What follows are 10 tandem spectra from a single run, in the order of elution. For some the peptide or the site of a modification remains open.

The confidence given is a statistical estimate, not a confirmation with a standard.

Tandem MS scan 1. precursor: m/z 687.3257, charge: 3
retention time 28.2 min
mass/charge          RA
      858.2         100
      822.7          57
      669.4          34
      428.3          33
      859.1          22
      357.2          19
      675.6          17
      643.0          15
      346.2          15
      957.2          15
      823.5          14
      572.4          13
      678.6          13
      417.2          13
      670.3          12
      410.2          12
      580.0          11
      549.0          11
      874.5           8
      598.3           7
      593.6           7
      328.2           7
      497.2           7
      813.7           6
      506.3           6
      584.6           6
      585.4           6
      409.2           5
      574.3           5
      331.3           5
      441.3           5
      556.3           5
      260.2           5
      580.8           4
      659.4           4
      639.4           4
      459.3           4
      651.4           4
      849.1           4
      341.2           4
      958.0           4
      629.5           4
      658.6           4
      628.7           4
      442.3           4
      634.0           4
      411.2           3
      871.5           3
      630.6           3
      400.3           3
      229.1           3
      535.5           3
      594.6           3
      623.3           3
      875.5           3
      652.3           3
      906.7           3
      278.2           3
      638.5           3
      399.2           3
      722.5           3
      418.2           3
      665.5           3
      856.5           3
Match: SC[+57.0215]QVTHEGSTVEKTVAPTE [99%]
Peak labels:
346.2,y3
417.2,y4
874.5,y8
357.2,b6^2+
722.5,b13^2+
822.7,b15^2+
549.0,b15^3+
858.2,b16^2+
957.2,b18^2+
328.2,y3-H2O
399.2,y4-H2O
856.5,y8-H2O
572.4,y11-H2O^2+ or b16^3+
418.2,y4 isotope
875.5,y8 isotope

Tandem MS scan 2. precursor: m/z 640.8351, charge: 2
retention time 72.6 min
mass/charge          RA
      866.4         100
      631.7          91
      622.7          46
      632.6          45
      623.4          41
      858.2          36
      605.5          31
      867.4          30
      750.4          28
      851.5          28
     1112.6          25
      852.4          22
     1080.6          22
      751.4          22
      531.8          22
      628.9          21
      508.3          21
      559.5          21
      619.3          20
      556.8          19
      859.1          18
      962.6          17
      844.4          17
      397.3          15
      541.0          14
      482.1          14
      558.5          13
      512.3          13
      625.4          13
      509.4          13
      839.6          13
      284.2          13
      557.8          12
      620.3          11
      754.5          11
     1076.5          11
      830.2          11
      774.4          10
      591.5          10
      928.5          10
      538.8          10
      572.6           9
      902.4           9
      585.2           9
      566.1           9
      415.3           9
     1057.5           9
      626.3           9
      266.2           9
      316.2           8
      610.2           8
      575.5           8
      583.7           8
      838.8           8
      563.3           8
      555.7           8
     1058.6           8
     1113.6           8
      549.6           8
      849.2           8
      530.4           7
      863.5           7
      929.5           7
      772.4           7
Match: ISDLTLEREGF picked at isotope +1 [99%]
Source protein: Cubilin (CUBN, O60494)
Taxon: Homo sapiens
Peak labels:
508.3,y4
750.4,y6
851.5,y7
316.2,b3
530.4,b5
772.4,b7
928.5,b8
1057.5,b9
619.3,y5-H2O
512.3,b5-H2O
625.4,b6-H2O
754.5,b7-H2O
631.7,precursor-H2O^2+
929.5,b8 isotope

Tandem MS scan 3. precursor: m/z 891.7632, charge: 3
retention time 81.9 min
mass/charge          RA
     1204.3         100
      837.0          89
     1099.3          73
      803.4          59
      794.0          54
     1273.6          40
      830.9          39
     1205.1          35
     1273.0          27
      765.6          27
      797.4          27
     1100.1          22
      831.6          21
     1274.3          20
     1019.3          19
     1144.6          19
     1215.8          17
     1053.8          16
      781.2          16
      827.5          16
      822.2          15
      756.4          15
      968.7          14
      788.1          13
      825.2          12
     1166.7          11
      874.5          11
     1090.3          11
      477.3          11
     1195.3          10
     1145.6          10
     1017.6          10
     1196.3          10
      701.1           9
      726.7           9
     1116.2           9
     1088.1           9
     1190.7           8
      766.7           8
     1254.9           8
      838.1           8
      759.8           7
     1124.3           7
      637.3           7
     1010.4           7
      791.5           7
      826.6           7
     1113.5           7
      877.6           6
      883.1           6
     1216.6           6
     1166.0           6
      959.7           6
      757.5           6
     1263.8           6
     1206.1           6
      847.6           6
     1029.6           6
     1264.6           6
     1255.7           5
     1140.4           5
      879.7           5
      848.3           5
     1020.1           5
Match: KN[+0.9840]VTAQIC[+57.0215]IDKKC[+57.0215]PDYTC[+57.0215]PITF [80%] or KNVTAQ[+0.9840]IC[+57.0215]IDKKC[+57.0215]PDYTC[+57.0215]PITF [10%]
Source protein: Collagen alpha-1(VI) chain (COL6A1, P12109)
Taxon: Homo sapiens
Peak labels (best match):
477.3,y4
637.3,y5
1113.5,y9
1273.6,y10
879.7,y14^2+
1215.8,y20^2+
756.4,b7
1029.6,b9
1144.6,b10
701.1,b12^2+
781.2,b13^2+
968.7,b16^2+
1019.3,b17^2+
1099.3,b18^2+
1204.3,b20^2+
803.4,b20^3+
837.0,b21^3+
1195.3,b20-H2O^2+
765.6,y12^2+ or b19^3+
757.5,b7 isotope
1145.6,b10 isotope

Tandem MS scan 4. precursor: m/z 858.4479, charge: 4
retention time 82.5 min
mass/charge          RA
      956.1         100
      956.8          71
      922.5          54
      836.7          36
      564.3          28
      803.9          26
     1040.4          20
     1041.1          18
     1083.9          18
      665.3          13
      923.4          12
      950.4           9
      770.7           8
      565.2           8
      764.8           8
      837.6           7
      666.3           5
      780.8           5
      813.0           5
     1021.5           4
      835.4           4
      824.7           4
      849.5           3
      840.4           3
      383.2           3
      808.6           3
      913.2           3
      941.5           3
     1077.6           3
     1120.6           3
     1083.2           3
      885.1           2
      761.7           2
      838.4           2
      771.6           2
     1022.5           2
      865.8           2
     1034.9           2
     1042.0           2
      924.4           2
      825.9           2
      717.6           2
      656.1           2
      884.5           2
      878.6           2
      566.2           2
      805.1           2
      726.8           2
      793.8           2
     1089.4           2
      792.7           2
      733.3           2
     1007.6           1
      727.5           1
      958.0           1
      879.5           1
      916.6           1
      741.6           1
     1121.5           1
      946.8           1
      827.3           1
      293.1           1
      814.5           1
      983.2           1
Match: KLGVRPSQGGEAPREVTSDSGSIVVSGLTPGVEY picked at isotope +2 [90%]
Source protein: Fibronectin (FN1, P02751)
Taxon: Homo sapiens
Peak labels:
564.3,y5
665.3,y6
835.4,y8
922.5,y9
1021.5,y10
1120.6,y11
770.7,b23^3+
803.9,b24^3+
836.7,b25^3+
956.1,b29^3+
1040.4,b32^3+
849.5,b8-NH3
565.2,y5 isotope
666.3,y6 isotope
923.4,y9 isotope
1022.5,y10 isotope
1121.5,y11 isotope

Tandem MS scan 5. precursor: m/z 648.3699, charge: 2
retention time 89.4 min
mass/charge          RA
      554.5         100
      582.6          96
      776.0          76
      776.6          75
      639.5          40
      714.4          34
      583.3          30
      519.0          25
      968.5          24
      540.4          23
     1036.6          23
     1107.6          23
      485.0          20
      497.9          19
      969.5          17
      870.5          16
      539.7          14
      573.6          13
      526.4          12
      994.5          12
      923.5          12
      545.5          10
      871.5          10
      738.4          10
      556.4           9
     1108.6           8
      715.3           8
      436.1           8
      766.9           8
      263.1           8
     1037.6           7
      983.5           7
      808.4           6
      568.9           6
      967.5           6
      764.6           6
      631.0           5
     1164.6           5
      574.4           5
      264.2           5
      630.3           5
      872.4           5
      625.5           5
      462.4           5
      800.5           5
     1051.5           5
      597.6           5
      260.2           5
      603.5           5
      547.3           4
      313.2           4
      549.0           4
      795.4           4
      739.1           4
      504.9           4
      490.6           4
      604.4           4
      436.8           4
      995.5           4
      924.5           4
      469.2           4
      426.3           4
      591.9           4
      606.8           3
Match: IAQLRPEDLAGL [99%]
Source protein: Vasorin (VASN, Q6EMK4)
Taxon: Homo sapiens
Peak labels:
260.2,y3
714.4,y7
870.5,y8
983.5,y9
556.4,y10^2+
591.9,y11^2+
313.2,b3
426.3,b4
808.4,b7
923.5,b8
1036.6,b9
519.0,b9^2+
1107.6,b10
554.5,b10^2+ or a5
639.5,precursor-H2O^2+
715.3,y7 isotope
871.5,y8 isotope
924.5,b8 isotope
1037.6,b9 isotope
1108.6,b10 isotope

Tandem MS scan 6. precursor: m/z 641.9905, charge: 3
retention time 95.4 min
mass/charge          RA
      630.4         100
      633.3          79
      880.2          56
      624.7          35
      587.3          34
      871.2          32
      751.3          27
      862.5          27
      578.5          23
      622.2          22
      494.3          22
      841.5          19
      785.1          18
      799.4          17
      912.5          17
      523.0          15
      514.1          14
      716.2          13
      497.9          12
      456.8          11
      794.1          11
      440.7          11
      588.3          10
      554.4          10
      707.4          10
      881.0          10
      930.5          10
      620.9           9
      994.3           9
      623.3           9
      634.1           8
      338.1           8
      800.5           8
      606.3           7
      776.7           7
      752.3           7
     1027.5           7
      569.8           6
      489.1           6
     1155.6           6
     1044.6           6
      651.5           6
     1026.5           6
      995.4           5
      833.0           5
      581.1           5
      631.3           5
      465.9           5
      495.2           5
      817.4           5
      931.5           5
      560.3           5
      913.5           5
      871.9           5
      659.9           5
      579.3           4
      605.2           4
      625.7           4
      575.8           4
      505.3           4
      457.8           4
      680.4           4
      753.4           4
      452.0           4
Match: EILHLPNLNEEQRN[+0.9840]GF [95%]
Source protein: Immunoglobulin G-binding protein A (spa, P38507)
Taxon: Staphylococcus aureus
Peak labels:
494.3,y4
622.2,y5
751.3,y6
440.7,y7^2+
994.3,y8
497.9,y8^2+
554.4,y9^2+
659.9,y11^2+
841.5,y14^2+
606.3,b5
817.4,b7
930.5,b8
465.9,b8^2+
1044.6,b9
523.0,b9^2+
794.1,b13^2+
605.2,y5-NH3
799.4,b7-H2O
912.5,b8-H2O
456.8,b8-H2O^2+
1026.5,b9-H2O
1155.6,b10-H2O
871.2,b15-H2O^2+
587.3,b10^2+ or b15^3+
716.2,b12^2+ or y12^2+
785.1,y13^2+ or b13-H2O^2+
880.2,b15^2+ or y7
495.2,y4 isotope
623.3,y5 isotope
752.3,y6 isotope
800.5,b7-H2O isotope
931.5,b8 isotope
995.4,y8 isotope

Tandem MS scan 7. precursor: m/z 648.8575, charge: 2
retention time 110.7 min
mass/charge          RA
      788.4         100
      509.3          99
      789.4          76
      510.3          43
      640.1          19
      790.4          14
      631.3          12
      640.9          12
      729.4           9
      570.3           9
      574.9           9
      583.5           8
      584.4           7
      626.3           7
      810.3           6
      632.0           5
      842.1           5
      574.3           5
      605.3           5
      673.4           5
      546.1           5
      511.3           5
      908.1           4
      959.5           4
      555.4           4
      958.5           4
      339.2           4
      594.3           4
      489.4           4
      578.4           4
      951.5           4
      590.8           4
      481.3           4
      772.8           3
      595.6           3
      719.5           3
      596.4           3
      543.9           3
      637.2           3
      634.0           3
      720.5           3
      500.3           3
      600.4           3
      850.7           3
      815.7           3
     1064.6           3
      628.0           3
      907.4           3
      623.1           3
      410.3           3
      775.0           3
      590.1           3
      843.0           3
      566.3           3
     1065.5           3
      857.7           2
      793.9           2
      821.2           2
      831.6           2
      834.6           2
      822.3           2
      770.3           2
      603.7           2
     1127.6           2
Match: AVPAGLPLN[+0.9840]ETTL [70%] or another sequence or form [30%]
Peak labels:
788.4,y7
958.5,y9
339.2,b4
509.3,b6
719.5,b8
834.6,b9
1064.6,b11
673.4,y6-H2O
770.3,y7-H2O
640.1,precursor-H2O^2+
510.3,b6 isotope

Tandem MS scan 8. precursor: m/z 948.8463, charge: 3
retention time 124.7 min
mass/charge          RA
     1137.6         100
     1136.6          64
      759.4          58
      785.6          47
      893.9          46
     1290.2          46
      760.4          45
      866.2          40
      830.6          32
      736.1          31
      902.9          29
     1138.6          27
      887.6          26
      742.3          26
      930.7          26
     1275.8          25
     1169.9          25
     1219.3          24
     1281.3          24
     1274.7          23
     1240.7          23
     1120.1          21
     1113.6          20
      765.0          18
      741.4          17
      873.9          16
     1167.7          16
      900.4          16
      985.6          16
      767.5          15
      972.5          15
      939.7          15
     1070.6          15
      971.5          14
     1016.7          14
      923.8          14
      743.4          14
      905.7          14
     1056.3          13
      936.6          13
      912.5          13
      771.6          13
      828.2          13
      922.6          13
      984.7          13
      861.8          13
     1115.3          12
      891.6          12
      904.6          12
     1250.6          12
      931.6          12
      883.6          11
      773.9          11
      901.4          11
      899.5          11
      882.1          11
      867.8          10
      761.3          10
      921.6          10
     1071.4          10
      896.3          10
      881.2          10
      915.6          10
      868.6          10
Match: LRVTTVASHTSDSDVPSGVTEVVVKLF picked at isotope +1 [85%] or another sequence or form [15%]
Source protein: Clusterin (CLU, P10909)
Taxon: Homo sapiens
Peak labels:
1274.7,y12
1137.6,y22^2+
741.4,b7
736.1,b14^2+
785.6,b15^2+
1070.6,b21^2+
1120.1,b22^2+
1169.9,b23^2+
1219.3,b24^2+
893.9,b26^3+
1250.6,b12-H2O

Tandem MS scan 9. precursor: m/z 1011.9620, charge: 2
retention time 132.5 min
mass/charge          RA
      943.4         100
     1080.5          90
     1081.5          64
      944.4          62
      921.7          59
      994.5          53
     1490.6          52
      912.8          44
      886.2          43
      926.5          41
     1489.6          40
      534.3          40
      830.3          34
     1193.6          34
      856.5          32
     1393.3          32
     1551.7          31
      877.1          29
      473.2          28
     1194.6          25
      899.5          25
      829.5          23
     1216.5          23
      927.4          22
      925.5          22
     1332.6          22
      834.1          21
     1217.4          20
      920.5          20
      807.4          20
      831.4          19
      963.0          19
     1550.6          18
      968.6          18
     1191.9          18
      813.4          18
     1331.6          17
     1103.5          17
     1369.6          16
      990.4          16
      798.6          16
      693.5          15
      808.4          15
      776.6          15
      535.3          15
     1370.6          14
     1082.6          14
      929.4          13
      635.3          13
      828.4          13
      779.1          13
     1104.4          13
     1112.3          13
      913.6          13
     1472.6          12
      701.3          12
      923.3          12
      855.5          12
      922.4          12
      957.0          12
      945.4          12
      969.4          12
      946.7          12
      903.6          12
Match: NQETPMEIC[+57.0215]LN[+0.9840]GTPALAY [98%]
Source protein: 5'-3' exonuclease PLD3 (PLD3, Q8IV08)
Taxon: Homo sapiens
Peak labels:
534.3,y5
635.3,y6
807.4,y8
920.5,y9
1080.5,y10
1193.6,y11
1550.6,y14
473.2,b4
701.3,b6
830.3,b7
943.4,b8
1103.5,b9
1216.5,b10
1331.6,b11
1489.6,b13
813.4,b7-NH3
925.5,b8-H2O
926.5,b8-NH3
1472.6,b13-NH3
535.3,y5 isotope
831.4,b7 isotope
927.4,b8-NH3 isotope
944.4,b8 isotope
1081.5,y10 isotope
1104.4,b9 isotope
1194.6,y11 isotope
1217.4,b10 isotope

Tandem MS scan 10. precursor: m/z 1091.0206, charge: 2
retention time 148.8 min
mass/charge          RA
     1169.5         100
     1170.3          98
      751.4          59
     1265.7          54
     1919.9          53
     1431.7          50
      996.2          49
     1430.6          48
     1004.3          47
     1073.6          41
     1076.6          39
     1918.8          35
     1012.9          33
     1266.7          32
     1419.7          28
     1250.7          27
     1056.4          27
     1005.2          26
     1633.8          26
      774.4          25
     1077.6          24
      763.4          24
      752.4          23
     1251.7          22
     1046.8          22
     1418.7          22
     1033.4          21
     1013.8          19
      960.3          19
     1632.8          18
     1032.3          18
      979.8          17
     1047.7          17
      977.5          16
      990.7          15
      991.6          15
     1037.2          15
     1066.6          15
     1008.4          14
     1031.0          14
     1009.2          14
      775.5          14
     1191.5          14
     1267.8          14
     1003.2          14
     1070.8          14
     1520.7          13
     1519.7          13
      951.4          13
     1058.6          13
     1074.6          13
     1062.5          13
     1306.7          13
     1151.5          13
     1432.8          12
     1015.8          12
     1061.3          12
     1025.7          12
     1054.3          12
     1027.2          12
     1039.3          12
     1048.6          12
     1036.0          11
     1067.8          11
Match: APQPDELPEVDNLTLDGNPF [90%]
Source protein: Monocyte differentiation antigen CD14 (CD14, P08571)
Taxon: Homo sapiens
Peak labels:
763.4,y7
1430.6,y13
751.4,b7
977.5,b9
1076.6,b10
1191.5,b11
1418.7,b13
1519.7,b14
1632.8,b15
1918.8,b18
1058.6,b10-H2O
752.4,b7 isotope
1077.6,b10 isotope
1431.7,y13 isotope
1520.7,b14 isotope

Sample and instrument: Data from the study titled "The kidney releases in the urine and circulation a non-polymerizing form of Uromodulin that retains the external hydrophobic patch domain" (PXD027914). Sample from Homo sapiens. Sample details: method: Orbitrap Fusion Lumos, chymotrypsin digest, CID. Peptides were generated by digestion with chymotrypsin. Fragmented by CID. Low-resolution MS/MS; allow 0.5 m/z on fragment masses.